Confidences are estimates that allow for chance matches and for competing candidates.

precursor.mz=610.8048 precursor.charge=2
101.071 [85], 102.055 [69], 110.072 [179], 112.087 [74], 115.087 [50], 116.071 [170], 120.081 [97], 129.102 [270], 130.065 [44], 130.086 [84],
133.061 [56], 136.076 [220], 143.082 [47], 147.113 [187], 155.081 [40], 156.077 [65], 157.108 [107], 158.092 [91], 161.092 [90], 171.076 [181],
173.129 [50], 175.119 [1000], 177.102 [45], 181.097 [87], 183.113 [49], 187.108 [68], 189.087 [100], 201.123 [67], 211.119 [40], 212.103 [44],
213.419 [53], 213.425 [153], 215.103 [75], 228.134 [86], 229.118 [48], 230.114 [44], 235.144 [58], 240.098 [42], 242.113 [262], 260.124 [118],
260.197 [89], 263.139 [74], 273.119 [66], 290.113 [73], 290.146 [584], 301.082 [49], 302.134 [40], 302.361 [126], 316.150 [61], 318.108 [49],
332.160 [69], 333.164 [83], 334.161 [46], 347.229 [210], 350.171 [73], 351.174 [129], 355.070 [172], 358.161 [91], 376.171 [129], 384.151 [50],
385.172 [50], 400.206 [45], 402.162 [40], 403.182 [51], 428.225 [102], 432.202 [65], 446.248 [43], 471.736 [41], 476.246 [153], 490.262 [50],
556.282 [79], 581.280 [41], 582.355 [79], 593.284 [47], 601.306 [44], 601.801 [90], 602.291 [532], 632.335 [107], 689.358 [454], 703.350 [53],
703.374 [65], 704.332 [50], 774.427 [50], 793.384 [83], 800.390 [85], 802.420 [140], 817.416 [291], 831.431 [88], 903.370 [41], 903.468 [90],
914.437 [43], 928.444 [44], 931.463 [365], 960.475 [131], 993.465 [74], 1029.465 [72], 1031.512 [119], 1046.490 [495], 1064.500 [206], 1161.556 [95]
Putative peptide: RAAEQFVEDR
P(correct): 0.99
Modifications: none | Molecular formula: C51H81N17O18 | Theoretical neutral mass: 1219.5945 Da | Error: +0.4 ppm | Matched intensity: 41% | Backbone bonds with an ion: 8 of 9 | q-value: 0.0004 | Neutral mass: 1219.595 Da | Residues whose order the peaks leave open: A3-E4
What each peak is: 101.071 immonium Q, 102.055 immonium E, 112.087 immonium R-NH3, 120.081 immonium F, 157.108 y1-H2O, 158.092 y1-NH3, 175.119 y1, 211.119 b2-NH3, 273.119 y2-NH3, 290.146 y2, 333.164 y5++, 402.162 y3-NH3, 428.225 b4, 556.282 b5, 601.801 parent-H2O++, 602.291 parent-NH3++, 703.350 b6, 774.427 a7, 793.384 y6, 802.420 b7, 903.468 a8, 914.437 b8-NH3, 931.463 b8, 993.465 y8, 1029.465 b9-NH3, 1046.490 b9, 1064.500 y9

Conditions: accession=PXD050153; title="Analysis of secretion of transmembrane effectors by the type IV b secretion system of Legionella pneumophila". The sample originates from Legionella pneumophila. The study asks how transmembrane-domain effectors of Legionella pneumophila are secreted by the type IVb (Dot/Icm) secretion system. Bacterial crude membranes were separated on a sucrose density gradient into 12 fractions, and fractions were analysed by in-gel digestion and LC-MS/MS to profile effector localisation. Some inner membrane samples were urea-extracted before analysis. Digestion enzyme: trypsin. The fragmentation method was HCD, and the measurements were made on Q Exactive.